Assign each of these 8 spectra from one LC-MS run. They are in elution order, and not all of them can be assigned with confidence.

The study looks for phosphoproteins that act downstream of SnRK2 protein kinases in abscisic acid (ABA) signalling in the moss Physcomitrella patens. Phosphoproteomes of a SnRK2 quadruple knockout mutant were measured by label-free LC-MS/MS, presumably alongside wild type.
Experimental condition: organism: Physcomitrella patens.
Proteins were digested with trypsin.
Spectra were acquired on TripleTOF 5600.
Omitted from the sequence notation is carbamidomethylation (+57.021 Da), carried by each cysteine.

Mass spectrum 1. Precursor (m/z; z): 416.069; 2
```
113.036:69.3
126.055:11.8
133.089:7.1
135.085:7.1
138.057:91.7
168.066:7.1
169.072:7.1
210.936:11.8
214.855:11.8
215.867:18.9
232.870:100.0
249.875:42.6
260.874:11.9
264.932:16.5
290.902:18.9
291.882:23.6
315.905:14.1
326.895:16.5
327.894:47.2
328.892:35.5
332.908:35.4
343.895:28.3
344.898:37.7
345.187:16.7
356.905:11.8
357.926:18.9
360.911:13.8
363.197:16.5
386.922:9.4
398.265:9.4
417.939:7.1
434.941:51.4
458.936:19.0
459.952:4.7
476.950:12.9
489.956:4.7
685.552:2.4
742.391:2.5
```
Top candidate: none found

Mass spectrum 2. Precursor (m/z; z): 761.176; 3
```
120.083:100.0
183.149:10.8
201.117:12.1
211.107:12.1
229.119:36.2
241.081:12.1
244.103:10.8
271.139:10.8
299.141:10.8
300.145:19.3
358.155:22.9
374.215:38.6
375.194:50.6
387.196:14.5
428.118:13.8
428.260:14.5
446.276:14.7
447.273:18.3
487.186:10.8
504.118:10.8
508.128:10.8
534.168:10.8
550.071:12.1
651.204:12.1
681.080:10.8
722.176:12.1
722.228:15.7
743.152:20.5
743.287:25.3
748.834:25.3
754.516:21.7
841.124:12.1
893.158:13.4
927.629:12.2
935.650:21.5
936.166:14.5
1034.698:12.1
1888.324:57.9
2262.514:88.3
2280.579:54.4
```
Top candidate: no reliable match

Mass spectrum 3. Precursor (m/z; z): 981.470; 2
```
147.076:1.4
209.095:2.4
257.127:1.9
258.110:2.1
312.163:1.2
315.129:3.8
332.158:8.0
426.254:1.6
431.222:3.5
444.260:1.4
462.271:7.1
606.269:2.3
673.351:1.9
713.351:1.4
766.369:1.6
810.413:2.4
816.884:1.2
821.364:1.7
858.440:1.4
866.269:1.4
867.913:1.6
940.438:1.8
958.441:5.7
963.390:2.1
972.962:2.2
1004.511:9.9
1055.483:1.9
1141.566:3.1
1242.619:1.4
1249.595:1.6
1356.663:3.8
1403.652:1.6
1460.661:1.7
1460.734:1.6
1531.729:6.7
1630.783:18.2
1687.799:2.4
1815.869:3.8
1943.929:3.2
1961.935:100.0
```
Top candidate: no confident match

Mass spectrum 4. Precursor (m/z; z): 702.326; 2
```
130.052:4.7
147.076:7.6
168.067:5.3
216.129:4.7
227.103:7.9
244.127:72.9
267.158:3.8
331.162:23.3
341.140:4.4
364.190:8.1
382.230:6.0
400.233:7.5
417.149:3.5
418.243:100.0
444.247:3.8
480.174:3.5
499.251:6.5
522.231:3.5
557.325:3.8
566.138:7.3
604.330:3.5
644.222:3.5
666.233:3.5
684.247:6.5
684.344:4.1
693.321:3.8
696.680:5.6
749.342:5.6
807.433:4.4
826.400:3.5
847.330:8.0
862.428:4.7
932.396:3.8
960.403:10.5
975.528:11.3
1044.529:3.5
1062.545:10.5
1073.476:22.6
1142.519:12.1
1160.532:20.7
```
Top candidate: not identified

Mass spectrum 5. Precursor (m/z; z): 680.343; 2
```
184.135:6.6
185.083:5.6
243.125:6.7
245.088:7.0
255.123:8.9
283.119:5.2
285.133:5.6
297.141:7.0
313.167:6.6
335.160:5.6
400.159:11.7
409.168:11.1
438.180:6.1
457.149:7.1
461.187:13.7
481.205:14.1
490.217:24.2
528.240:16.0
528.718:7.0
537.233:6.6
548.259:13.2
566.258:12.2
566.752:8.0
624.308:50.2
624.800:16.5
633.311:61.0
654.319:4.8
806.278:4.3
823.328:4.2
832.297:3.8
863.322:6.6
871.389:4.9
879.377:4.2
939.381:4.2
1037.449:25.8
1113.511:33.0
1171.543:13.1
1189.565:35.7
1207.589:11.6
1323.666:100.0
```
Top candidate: unassigned

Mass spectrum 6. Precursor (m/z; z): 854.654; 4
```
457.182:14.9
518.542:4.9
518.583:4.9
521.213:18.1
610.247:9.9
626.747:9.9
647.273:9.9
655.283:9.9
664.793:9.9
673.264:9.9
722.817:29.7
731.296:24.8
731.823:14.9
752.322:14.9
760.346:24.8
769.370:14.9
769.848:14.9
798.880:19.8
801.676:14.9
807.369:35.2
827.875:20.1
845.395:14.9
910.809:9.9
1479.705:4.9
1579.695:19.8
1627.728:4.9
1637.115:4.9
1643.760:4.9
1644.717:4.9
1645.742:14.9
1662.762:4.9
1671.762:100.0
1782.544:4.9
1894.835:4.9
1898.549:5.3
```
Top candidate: unidentified

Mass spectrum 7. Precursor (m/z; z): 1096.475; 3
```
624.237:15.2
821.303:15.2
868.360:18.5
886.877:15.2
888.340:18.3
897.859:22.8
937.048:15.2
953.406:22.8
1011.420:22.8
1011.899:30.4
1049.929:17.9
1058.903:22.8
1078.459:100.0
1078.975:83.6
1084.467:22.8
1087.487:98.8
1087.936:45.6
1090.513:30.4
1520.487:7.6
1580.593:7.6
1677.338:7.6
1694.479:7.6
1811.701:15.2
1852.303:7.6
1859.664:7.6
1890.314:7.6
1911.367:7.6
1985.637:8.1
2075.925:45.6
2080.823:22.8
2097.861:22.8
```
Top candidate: unassigned

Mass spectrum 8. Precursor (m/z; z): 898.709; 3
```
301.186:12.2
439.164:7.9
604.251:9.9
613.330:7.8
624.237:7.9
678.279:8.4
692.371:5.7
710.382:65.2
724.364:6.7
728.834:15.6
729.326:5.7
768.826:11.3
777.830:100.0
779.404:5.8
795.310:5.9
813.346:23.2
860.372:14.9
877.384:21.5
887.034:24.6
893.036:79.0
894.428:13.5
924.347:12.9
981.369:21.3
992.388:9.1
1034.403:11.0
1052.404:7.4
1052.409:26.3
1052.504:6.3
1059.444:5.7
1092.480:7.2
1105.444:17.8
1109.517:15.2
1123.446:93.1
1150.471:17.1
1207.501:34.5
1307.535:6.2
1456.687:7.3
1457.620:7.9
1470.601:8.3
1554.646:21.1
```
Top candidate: unidentified